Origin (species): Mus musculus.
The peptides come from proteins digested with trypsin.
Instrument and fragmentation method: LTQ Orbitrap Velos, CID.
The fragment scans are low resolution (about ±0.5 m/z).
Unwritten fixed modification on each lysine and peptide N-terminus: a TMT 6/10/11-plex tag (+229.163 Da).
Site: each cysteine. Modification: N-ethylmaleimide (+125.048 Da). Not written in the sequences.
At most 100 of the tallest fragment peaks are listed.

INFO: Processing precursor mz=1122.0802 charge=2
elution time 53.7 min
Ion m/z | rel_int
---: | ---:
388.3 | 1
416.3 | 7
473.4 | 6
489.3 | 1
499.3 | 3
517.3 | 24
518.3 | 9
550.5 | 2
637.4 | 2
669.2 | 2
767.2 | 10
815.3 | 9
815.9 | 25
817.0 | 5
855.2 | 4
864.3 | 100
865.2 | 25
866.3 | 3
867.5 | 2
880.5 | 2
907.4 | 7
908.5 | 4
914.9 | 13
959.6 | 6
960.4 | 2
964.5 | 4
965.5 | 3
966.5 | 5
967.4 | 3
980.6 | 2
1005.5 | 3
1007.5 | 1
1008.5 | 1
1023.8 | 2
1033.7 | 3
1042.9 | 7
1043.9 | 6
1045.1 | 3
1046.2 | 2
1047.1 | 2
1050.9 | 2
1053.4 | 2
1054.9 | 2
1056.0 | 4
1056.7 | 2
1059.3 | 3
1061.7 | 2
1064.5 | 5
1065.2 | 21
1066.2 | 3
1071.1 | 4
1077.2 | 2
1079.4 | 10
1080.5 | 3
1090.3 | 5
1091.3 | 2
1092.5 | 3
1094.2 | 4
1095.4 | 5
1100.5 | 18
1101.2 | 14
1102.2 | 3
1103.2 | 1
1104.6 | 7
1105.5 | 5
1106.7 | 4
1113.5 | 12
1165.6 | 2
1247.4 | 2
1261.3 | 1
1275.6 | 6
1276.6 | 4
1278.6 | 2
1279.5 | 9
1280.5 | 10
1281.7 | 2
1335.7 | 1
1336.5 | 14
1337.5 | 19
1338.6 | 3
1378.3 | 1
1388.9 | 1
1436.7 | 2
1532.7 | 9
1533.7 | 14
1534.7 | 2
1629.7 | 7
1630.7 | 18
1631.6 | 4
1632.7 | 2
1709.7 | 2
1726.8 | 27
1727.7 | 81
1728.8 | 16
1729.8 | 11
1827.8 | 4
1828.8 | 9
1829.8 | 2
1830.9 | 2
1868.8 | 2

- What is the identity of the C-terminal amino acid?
  K, that is, lysine.

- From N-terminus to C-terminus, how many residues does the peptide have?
  It has 16 residues.

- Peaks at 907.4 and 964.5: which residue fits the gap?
  Gap: 57.1 | Match: glycine (G) | Residue mass: 57.0

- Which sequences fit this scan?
  WTPPPVGPSETCSSSK
Estimated probability: 99%

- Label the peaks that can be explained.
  [(966.5, "y6"), (1095.4, "y7 +E"), (1279.5, "y9 +PS"), (1336.5, "y10 +G"), (1532.7, "y12 +PV"), (767.2, "y12++"), (1629.7, "y13 +P"), (815.3, "y13++"), (1726.8, "y14 +P"), (864.3, "y14++"), (1827.8, "y15 +T"), (914.9, "y15++"), (517.3, "b2 +WT"), (907.4, "b6"), (964.5, "b7 +G"), (1709.7, "y14-NH3"), (499.3, "b2-H2O"), (518.3, "b2 M+1"), (908.5, "b6 M+1"), (967.4, "y6 M+1")]

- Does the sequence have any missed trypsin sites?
  Missed cleavages: none.

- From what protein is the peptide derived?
  SEC14-like protein 1 (Sec14l1, A8Y5H7), residues 181 to 196.

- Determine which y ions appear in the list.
  y6, y7, y9, y10, y12, y13, y14 and y15.

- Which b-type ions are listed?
  b2, b6 and b7.